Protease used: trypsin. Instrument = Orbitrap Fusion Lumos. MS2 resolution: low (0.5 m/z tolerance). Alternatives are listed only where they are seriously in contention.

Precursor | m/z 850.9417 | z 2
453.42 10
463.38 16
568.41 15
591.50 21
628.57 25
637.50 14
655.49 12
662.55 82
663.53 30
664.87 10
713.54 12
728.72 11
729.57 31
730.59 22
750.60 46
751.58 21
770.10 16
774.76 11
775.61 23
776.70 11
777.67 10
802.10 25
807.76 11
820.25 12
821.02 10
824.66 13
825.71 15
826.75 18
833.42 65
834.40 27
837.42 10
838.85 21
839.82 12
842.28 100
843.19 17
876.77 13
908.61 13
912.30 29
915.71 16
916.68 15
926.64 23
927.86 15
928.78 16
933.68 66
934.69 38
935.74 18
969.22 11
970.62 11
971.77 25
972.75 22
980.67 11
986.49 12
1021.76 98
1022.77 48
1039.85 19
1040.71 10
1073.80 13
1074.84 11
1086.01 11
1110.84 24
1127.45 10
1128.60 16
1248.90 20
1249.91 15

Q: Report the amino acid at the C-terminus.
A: Residue: lysine (K).

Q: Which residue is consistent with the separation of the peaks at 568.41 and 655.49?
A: With a residue mass of 87.03, serine (S) matches the gap of 87.08.

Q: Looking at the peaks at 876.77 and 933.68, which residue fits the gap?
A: The gap equals 56.91 and corresponds to glycine (G), which has a residue mass of 57.02.

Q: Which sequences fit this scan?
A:
#1 (pyro)-QELVDSLGTIAQSGTAK | 99%

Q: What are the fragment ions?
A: 453.42: b4+, 463.38: y5+, 568.41: b5+, 591.50: y6+, 637.50: b6-H2O+, 655.49: b6+, 662.55: y7+, 663.53: y7+ 13C, 750.60: b7-H2O+, 775.61: y8+, 776.70: y8+ 13C, 825.71: b8+, 842.28: precursor-H2O++, 876.77: y9+, 908.61: b9-H2O+, 915.71: y10-H2O+, 926.64: b9+, 933.68: y10+, 934.69: y10+ 13C, 1021.76: b10-H2O+, 1022.77: b10-H2O+ 13C, 1039.85: b10+, 1040.71: b10+ 13C, 1110.84: b11+, 1248.90: y13+, 1249.91: y13+ 13C

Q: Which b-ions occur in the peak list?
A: b4, b5, b6, b8, b9, b10 and b11.

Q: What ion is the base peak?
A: The signal at m/z 842.28 is annotated precursor-H2O++: the whole peptide after loss of water.

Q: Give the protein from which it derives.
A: Uncharacterized protein CR88-2 (CR88-2, D8TAK0), residues 177 to 193; it is shared, with other genes numbering 1.

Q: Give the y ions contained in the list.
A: y5, y6, y7, y8, y9, y10 and y13.